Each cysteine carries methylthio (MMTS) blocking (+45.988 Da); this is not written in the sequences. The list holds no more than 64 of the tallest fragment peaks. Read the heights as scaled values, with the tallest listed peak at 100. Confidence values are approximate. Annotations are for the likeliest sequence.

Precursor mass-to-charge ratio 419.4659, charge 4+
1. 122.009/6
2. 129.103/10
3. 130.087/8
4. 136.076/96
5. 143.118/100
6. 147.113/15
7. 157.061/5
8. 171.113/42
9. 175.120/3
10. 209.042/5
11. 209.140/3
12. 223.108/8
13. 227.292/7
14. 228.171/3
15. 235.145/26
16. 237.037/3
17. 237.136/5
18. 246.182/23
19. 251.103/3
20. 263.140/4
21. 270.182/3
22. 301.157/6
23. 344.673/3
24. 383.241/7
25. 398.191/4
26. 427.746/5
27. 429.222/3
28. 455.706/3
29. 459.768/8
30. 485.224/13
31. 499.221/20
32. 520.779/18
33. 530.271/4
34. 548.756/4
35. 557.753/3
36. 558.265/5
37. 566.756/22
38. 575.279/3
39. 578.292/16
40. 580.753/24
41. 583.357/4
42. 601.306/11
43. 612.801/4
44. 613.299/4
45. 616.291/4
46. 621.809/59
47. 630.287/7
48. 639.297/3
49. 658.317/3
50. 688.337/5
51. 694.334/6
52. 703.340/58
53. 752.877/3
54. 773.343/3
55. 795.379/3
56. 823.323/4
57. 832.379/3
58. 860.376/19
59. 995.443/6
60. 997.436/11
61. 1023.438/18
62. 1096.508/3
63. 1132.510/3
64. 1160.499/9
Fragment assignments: y1 +K at 147.113, y2 +V at 246.182, y3 +H at 383.241, y5 +SL at 583.357, y7++ +RD at 427.746, y9++ +AD at 520.779, y10++ +D at 578.292, y11++ +S at 621.809, y12++ +Y at 703.340, y13++ +V at 752.877, b2 +VA at 171.113, b3 +V at 270.182, y1-H2O at 129.103, y1-NH3 at 130.087, y2-H2O at 228.171, y11-H2O++ at 612.801, y11-NH3++ at 613.299, y12-H2O++ at 694.334, b7-H2O at 688.337, a2 at 143.118, int. HV-CO at 209.140, int. YS-CO at 223.108, int. VY-CO at 235.145, int. HV at 237.136, int. YS at 251.103, int. VY at 263.140, imm. Y at 136.076
Candidate peptides:
1) VAVYSDADRDSLHVK (99%)
Modifications: none | Chemical formula: C72H115N21O25 | Calculated mass: 1673.8373 Da | Precursor mass error: -1.7 ppm | Bonds covered: 10 of 14 | Precursor neutral mass: 1673.834 Da | Termini: one end was not made by the enzyme

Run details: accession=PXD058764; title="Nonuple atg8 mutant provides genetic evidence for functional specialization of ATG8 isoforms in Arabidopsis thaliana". Taxonomy: Arabidopsis thaliana. The proteins underwent trypsin digestion. Spectra were acquired by HCD fragmentation; the instrument was Orbitrap Exploris 480.